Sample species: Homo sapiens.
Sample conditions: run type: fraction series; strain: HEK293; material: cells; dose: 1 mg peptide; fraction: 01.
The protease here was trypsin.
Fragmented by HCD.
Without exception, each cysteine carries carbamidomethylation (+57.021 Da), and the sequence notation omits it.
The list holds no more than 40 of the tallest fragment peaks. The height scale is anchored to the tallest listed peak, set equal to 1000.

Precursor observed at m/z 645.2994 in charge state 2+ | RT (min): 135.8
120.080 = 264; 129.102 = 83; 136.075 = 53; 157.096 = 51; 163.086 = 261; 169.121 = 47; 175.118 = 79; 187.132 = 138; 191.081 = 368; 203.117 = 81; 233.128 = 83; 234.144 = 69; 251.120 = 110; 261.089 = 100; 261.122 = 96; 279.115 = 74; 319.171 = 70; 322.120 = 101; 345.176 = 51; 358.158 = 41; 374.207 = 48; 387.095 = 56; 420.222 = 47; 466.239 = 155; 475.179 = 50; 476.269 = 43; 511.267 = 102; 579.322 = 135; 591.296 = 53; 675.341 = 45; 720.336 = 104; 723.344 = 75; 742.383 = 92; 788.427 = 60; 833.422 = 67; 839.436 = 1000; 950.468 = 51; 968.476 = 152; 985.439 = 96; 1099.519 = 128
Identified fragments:
y(1)	175.118
y(3)	319.171
y(4)	466.239
y(5)	579.322
y(6)	742.383
y(7)	839.436
y(7)²⁺	420.222
y(8)	968.476
y(9)	1099.519
b(1)	191.081
b(2)	322.120
y(8)-H2O	950.468
a(1)	163.086
int PY-CO	233.128
int ME	261.089
int PY	261.122
int PYI	374.207
imm F	120.080
imm Y	136.075
Best hit: [+43.0058]-FMEPYIFGSR - near certain
Chemical formula: C60H84N14O16S
Calculated monoisotopic mass: 1288.5910 Da
Matched intensity: 69%
Bonds covered: 8 of 9